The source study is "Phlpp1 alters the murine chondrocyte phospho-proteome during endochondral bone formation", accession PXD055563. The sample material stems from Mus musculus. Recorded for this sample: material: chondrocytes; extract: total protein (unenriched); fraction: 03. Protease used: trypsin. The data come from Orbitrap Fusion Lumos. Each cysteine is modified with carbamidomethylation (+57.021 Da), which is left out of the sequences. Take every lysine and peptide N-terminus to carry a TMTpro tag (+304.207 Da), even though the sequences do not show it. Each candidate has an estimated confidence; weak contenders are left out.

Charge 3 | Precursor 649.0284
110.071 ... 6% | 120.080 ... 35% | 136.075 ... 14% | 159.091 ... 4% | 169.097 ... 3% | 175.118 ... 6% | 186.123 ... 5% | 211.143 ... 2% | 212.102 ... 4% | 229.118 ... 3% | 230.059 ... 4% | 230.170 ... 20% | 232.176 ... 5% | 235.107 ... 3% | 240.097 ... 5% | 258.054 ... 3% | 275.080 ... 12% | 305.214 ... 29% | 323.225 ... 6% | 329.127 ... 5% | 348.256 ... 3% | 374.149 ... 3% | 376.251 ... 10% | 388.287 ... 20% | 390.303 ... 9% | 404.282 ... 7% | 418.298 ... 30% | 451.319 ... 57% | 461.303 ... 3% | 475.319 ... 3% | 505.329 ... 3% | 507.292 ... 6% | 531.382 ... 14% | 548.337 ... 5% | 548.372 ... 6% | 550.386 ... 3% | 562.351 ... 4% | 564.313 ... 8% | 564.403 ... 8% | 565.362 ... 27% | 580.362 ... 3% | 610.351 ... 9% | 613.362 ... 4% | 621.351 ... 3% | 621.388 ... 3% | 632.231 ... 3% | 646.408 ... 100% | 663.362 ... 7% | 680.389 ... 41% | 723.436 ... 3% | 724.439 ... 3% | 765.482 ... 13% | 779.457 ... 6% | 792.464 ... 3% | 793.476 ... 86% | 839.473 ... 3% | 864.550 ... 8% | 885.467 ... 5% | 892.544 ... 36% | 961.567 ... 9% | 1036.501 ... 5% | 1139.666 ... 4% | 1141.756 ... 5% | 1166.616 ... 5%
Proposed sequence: LLDFVCNVDNK (0.99)
Error: -0.1 ppm | Matched intensity: 69% | From protein: Inner centromere protein (Incenp, Q9WU62) | Residues: 19-29 | Taxon: Mus musculus | Residues whose order the peaks leave open: C6-N7
Peak assignments: 451.319 is y1, 565.362 is y2, 680.389 is y3, 779.457 is y4, 418.298 is b1, 531.382 is b2, 646.408 is b3, 793.476 is b4, 892.544 is b5, 1166.616 is b7, 548.337 is y2-NH3, 663.362 is y3-NH3, 1036.501 is y6-NH3, 390.303 is a1, 765.482 is a4, 864.550 is a5, 229.118 is internal LD, 275.080 is internal CN, 374.149 is internal VCN, 120.080 is imm(F), 305.214 is tag ion